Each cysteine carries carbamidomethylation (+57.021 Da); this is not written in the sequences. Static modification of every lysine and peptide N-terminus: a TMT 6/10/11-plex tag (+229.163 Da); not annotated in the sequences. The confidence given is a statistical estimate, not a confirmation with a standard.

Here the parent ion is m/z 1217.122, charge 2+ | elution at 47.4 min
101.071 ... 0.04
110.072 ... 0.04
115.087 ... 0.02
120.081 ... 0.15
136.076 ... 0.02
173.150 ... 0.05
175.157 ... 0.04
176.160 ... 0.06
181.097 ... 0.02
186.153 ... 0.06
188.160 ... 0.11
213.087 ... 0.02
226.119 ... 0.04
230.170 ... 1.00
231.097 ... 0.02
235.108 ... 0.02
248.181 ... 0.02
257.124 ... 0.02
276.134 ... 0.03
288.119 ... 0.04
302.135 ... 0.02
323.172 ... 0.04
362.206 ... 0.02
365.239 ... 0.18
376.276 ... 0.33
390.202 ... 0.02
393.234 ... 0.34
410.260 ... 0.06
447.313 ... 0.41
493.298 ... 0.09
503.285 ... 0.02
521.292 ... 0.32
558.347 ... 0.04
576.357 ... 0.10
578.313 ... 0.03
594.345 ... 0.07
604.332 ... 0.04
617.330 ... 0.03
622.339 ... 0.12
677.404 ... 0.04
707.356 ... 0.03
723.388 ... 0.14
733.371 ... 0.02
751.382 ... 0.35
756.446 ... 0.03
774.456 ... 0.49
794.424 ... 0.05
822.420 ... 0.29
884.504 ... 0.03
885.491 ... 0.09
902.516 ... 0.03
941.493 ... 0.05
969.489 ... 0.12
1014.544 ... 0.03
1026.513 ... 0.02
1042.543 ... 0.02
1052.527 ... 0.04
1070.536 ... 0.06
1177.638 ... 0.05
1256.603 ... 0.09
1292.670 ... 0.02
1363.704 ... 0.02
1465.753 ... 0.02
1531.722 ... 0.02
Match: YQTEAFTADFQQPTEAK
Assignment confidence: 99%
Other contenders: -
PTMs: only the fixed ones | Formula: C104[13C]8H167N23[15N]2O35 | Bond coverage: 15 of 16 | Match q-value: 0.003 | Species: Mus musculus | Neutral mass: 2432.229 Da | Peptide ends: one end was not made by the enzyme | Order taken from the database: F10-Q11
Fragment annotation:
101.071 ... 0.04 (imm(Q))
110.072 ... 0.04 (n/a)
115.087 ... 0.02 (n/a)
120.081 ... 0.15 (imm(F))
136.076 ... 0.02 (imm(Y))
173.150 ... 0.05 (n/a)
175.157 ... 0.04 (n/a)
176.160 ... 0.06 (n/a)
181.097 ... 0.02 (n/a)
186.153 ... 0.06 (n/a)
188.160 ... 0.11 (n/a)
213.087 ... 0.02 (int TE-H2O)
226.119 ... 0.04 (int QP)
230.170 ... 1.00 (cleaved tag)
231.097 ... 0.02 (int TE)
235.108 ... 0.02 (n/a)
248.181 ... 0.02 (n/a)
257.124 ... 0.02 (int QQ)
276.134 ... 0.03 (int FQ)
288.119 ... 0.04 (int TAD)
302.135 ... 0.02 (int TEA)
323.172 ... 0.04 (n/a)
362.206 ... 0.02 (n/a)
365.239 ... 0.18 (a1)
376.276 ... 0.33 (y1)
390.202 ... 0.02 (n/a)
393.234 ... 0.34 (b1)
410.260 ... 0.06 (n/a)
447.313 ... 0.41 (y2)
493.298 ... 0.09 (a2)
503.285 ... 0.02 (b2-H2O)
521.292 ... 0.32 (b2)
558.347 ... 0.04 (y3-H2O)
576.357 ... 0.10 (y3)
578.313 ... 0.03 (n/a)
594.345 ... 0.07 (a3)
604.332 ... 0.04 (b3-H2O)
617.330 ... 0.03 (n/a)
622.339 ... 0.12 (b3)
677.404 ... 0.04 (y4)
707.356 ... 0.03 (n/a)
723.388 ... 0.14 (a4)
733.371 ... 0.02 (b4-H2O)
751.382 ... 0.35 (b4)
756.446 ... 0.03 (y5-H2O)
774.456 ... 0.49 (y5)
794.424 ... 0.05 (a5)
822.420 ... 0.29 (b5)
884.504 ... 0.03 (y6-H2O)
885.491 ... 0.09 (y6-NH3)
902.516 ... 0.03 (y6)
941.493 ... 0.05 (a6)
969.489 ... 0.12 (b6)
1014.544 ... 0.03 (n/a)
1026.513 ... 0.02 (n/a)
1042.543 ... 0.02 (a7)
1052.527 ... 0.04 (b7-H2O)
1070.536 ... 0.06 (b7)
1177.638 ... 0.05 (y8)
1256.603 ... 0.09 (b9)
1292.670 ... 0.02 (y9)
1363.704 ... 0.02 (y10)
1465.753 ... 0.02 (n/a)
1531.722 ... 0.02 (b11)

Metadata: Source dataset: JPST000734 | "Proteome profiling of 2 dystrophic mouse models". Sampled organism(s): Mus musculus. Sample conditions: strain: C57BL/6 background; material: tibialis anterior muscle; health: mixed: healthy and Duchenne muscular dystrophy models; multiplexed genotypes: wild type, mdx, mdx52 (3 mice each); fraction: IEF fraction 26. Digestion enzyme: trypsin. Instrument: Q Exactive (fragmentation by HCD).